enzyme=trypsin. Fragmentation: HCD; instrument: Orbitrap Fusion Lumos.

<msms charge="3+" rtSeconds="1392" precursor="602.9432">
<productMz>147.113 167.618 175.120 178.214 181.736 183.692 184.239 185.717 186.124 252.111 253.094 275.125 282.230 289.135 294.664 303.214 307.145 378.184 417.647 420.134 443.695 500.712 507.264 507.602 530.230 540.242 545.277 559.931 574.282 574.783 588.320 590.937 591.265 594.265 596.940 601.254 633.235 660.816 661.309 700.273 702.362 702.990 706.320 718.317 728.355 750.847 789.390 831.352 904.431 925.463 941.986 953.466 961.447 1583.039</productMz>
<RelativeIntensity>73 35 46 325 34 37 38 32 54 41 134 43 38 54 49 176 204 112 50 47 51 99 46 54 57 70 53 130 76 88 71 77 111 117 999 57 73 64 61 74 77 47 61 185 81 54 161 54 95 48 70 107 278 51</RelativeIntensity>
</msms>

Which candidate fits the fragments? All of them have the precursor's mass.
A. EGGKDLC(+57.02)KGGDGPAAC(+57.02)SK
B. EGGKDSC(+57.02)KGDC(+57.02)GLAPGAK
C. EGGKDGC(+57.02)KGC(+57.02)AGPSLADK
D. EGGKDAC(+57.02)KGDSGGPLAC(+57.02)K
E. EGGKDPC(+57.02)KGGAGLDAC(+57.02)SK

D
Looking at matched b and y ions, we get 3 for A, 3 for B, 3 for C, 13 for D and 3 for E.

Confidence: 99%
Assigned peaks:
147.11 → y1
186.12 → internal-GK
289.14 → y2-H2O
294.66 → y5++
307.15 → y2
378.18 → y3
443.70 → b9-NH3++
500.71 → b10-H2O++
540.24 → b6-H2O
545.28 → y11++
559.93 → y17+++
588.32 → y5
596.94 → precursor-H2O+++
601.25 → b13-H2O++
660.82 → y13++
700.27 → b7-H2O
702.36 → y7
706.32 → b15-H2O++
718.32 → y14++
750.85 → b16++
789.39 → y8
904.43 → y9
961.45 → y10